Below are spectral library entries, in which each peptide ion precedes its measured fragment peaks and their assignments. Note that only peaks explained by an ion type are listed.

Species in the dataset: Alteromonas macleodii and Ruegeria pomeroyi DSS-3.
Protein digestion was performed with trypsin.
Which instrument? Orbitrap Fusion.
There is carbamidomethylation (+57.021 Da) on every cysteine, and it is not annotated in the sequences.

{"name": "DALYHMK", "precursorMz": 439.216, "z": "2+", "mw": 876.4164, "m_z": [159.08, 187.07, 278.15, 300.16, 346.18, 414.21, 415.21, 432.17, 545.25, 578.28, 691.36], "intensity": [999, 390, 288, 78, 112, 411, 541, 218, 57, 557, 340], "ion": ["a(2)", "b(2)", "y(2)", "b(3)", "y(5) 2+", "internal LYH", "y(3)", "internal YHM", "internal LYHM", "y(4)", "y(5)"]}
Reliability: probable

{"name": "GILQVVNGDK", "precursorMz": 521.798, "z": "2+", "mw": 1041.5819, "m_z": [171.11, 200.14, 228.13, 242.15, 262.14, 284.20, 319.16, 341.22, 371.20, 416.18, 433.20, 515.25, 532.27, 614.31, 631.34, 741.39, 742.37, 759.40, 872.48], "intensity": [489, 68, 69, 588, 88, 152, 302, 157, 170, 155, 613, 94, 696, 60, 999, 109, 542, 463, 432], "ion": ["b(2)", "internal QV-CO", "internal QV", "internal LQ", "y(2)", "b(3)", "y(3)", "internal LQV", "y(7)-H2O 2+", "y(4)-NH3", "y(4)", "y(5)-NH3", "y(5)", "y(6)-NH3", "y(6)", "y(7)-H2O", "y(7)-NH3", "y(7)", "y(8)"]}
Reliability: secure

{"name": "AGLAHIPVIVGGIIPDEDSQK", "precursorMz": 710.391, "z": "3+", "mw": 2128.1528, "m_z": [213.09, 214.12, 228.13, 327.20, 342.13, 362.20, 409.68, 422.25, 436.77, 450.25, 457.16, 466.22, 477.23, 514.82, 535.33, 543.33, 544.19, 563.33, 606.27, 672.25, 721.30, 759.45, 800.34, 818.35, 872.53, 931.43, 971.60, 1085.65, 1101.54, 1158.56, 1198.73], "intensity": [47, 52, 68, 31, 50, 108, 182, 45, 34, 145, 109, 33, 64, 50, 110, 57, 42, 530, 115, 50, 82, 221, 58, 999, 230, 178, 67, 343, 44, 104, 90], "ion": ["internal PD", "internal VGG", "internal GGI", "internal IVGG", "internal PDE", "y(3)", "y(7) 2+", "a(5)", "b(9) 2+", "b(5)", "internal PDED", "y(8) 2+", "y(4)", "b(11) 2+", "a(6)", "b(12) 2+", "internal PDEDS", "b(6)", "y(5)", "internal PDEDSQ", "y(6)", "b(8)", "y(7)-H2O", "y(7)", "b(9)", "y(8)", "b(10)", "b(12)", "y(10)", "y(11)", "b(13)"]}
Reliability: secure